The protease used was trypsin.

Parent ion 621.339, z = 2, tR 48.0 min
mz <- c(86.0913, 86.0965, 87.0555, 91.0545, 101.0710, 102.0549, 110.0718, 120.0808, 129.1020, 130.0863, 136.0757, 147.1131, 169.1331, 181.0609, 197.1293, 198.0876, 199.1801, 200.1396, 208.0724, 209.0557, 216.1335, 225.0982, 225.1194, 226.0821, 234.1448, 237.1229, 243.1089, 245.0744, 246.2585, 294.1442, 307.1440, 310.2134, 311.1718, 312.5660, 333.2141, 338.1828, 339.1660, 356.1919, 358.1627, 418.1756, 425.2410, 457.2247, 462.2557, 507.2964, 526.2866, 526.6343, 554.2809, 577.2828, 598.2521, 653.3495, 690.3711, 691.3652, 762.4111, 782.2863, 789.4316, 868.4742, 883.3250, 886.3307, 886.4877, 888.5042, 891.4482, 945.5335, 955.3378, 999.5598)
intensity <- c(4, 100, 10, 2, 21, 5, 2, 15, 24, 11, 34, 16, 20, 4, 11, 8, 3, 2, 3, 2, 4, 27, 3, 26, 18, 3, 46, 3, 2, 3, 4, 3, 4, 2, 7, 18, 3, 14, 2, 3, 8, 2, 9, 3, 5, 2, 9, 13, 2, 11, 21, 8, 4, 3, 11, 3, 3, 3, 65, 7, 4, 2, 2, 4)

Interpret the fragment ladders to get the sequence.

The 2+ precursor at m/z 621.339 corresponds to a neutral mass of 1240.663 Da.

y ladder, read from the C-terminal end, beginning with water plus a proton (19.018):
y1 147.1131: +128.0953 = K
y2 234.1448: +87.0317 = S
y3 333.2141: +99.0693 = V
y4 462.2557: +129.0416 = E
y5 577.2828: +115.0271 = D
y6 690.3711: +113.0883 = L/I
y7 789.4316: +99.0605 = V
y8 886.4877: +97.0561 = P
y9 999.5598: +113.0721 = L/I
From the last y ion up to MH+: 242.11 = a gap that may be E + L/I, or N + Q (this step gives no order)

b ions, from the N-terminus, starting at a proton (1.007):
b2 243.1089: +242.1016 = a gap that may be N + Q (this step gives no order)
b3 356.1919: +113.0830 = L/I

Result: <gap 242.1016>LPVLDEVSK, incomplete where a mass is shown. Any L could be I.

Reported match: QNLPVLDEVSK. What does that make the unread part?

242.1016 = QN (calculated 242.102)
The peptide's calculated mass is 1240.666 Da.

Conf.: 99%
Peak annotations: y1 at 147.1131; y2 at 234.1448; y3 at 333.2141; y4 at 462.2557; y5 at 577.2828; y6 at 690.3711; y7 at 789.4316; y8 at 886.4877; y9 at 999.5598; b2 at 243.1089; b3 at 356.1919; y1-H2O at 129.1020; y1-NH3 at 130.0863; y2-H2O at 216.1335; y8-H2O at 868.4742; b2-H2O at 225.0982; b2-NH3 at 226.0821; b3-H2O at 338.1828; b3-NH3 at 339.1660; b7-H2O at 762.4111; b8-H2O at 891.4482; a1 at 101.0710; internal PV-CO at 169.1331; internal PV at 197.1293; internal DE at 245.0744; internal LPV at 310.2134; internal LDE at 358.1627; internal PVLD at 425.2410; internal PVLDE at 554.2809; internal PVLDEV at 653.3495; immonium L/I at 86.0965; immonium N at 87.0555; immonium E at 102.0549